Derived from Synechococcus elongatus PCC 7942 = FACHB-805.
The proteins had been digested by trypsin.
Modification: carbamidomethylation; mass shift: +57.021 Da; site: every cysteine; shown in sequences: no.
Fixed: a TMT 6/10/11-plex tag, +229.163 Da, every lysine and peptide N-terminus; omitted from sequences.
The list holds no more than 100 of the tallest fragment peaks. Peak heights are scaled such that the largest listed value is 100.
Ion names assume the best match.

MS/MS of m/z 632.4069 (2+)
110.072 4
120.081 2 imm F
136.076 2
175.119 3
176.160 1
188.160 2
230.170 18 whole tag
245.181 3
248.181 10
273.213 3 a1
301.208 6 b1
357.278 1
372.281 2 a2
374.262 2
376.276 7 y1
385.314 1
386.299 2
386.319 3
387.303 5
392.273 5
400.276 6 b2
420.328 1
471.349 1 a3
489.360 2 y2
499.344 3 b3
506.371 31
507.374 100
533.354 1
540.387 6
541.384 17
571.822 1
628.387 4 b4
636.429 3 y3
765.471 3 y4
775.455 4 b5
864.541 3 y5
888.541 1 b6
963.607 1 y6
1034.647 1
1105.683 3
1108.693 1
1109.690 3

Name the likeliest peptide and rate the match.
  AVVEFIK: 0.99